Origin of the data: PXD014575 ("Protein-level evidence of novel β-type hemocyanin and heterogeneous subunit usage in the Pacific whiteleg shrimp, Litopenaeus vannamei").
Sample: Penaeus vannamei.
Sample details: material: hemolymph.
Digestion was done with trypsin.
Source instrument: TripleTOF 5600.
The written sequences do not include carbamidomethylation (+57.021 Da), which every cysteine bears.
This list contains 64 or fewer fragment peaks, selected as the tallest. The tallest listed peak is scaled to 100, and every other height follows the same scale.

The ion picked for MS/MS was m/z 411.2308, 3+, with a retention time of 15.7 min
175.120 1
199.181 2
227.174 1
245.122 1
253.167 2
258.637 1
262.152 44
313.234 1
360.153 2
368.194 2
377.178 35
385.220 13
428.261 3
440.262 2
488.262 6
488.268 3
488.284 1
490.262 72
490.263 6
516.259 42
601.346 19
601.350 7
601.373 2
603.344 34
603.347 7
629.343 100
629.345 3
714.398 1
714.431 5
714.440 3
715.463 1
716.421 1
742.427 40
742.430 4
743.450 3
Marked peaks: 175.120 -> y1; 262.152 -> y2; 377.178 -> y3; 490.262 -> y4; 603.347 -> y5; 716.421 -> y6; 385.220 -> b3; 516.259 -> b4; 258.637 -> b4++; 629.343 -> b5; 742.427 -> b6; 428.261 -> b7++; 245.122 -> y2-NH3; 360.153 -> y3-NH3; 253.167 -> b2-NH3; 368.194 -> b3-NH3; 488.268 -> a4; 601.350 -> a5; 714.431 -> a6; 199.181 -> internal II-CO; 227.174 -> internal II
Proposed sequence: IRDMIIIDSR (0.99)
Modifications: none | Molecular formula: C52H94N16O16S | Calculated mass: 1230.6754 Da | Precursor mass error: -3.9 ppm | Intensity explained: 82% | Organism: Penaeus vannamei | Observed mass: 1230.671 Da | Residues the ladder does not order: I1-D3